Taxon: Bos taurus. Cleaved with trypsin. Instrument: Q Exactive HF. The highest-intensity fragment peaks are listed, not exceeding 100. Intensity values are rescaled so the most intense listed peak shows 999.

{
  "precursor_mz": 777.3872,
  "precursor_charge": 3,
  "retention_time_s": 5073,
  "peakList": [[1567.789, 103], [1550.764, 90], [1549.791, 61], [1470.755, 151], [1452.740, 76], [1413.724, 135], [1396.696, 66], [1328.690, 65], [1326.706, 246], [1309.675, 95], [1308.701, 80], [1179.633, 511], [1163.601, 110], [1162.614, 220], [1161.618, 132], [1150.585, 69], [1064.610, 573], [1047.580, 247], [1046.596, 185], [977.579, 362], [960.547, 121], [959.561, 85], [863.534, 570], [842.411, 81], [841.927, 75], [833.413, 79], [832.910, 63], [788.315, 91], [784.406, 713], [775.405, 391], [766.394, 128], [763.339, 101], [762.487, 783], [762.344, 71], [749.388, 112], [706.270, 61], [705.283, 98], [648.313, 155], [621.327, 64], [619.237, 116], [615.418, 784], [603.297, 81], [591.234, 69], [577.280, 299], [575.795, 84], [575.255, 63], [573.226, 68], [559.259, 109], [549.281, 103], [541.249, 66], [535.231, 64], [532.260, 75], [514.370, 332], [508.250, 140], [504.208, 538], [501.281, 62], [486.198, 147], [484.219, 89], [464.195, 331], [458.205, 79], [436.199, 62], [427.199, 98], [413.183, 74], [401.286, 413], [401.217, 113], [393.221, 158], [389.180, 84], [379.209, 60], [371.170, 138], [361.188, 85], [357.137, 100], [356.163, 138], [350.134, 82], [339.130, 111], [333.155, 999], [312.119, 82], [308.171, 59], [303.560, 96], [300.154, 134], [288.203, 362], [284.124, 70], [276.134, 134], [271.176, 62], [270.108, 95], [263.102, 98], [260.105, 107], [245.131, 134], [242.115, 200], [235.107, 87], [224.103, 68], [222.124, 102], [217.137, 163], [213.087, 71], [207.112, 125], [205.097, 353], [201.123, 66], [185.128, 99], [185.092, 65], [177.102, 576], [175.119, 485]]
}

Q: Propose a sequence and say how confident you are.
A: GFQMLADPGSFDSNTFTLLLR [near certain]

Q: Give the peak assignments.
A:
  175.119 y1
  177.102 a2
  185.092 internal DP-28
  185.128 internal LA
  205.097 b2
  207.112 internal SF-28
  213.087 internal DP
  217.137 internal ML-28
  224.103 internal PGS-18
  235.107 internal SF
  242.115 internal PGS
  245.131 internal ML
  260.105 internal QM
  263.102 internal FD
  270.108 internal DPG
  271.176 y2-17
  276.134 internal FQ
  284.124 internal ADP
  288.203 y2
  300.154 internal LAD
  333.155 b3
  350.134 internal SFD
  357.137 internal DPGS
  389.180 internal PGSF
  401.286 y3
  436.199 a4
  464.195 b4
  504.208 internal PGSFD
  514.370 y4
  549.281 a5
  577.280 b5
  615.418 y5
  648.313 b6
  762.487 y6
  763.339 b7
  775.405 y14-18^2
  784.406 y14^2
  832.910 y15-18^2
  833.413 y15-17^2
  841.927 y15^2
  863.534 y7
  959.561 y8-18
  960.547 y8-17
  977.579 y8
  1046.596 y9-18
  1047.580 y9-17
  1064.610 y9
  1161.618 y10-18
  1162.614 y10-17
  1179.633 y10
  1308.701 y11-18
  1309.675 y11-17
  1326.706 y11
  1396.696 y12-17
  1413.724 y12
  1452.740 y13-18
  1470.755 y13
  1549.791 y14-18

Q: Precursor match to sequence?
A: Theory gives m/z 777.3877; the error is then -0.6 ppm.

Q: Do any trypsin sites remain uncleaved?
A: No missed sites.

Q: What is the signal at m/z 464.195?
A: The ion at m/z 464.195 is b4, corresponding to the first 4 residues (GFQM), charge 1+.

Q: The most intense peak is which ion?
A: m/z 333.155, ion b3, the first 3 residues (GFQ), charge 1+.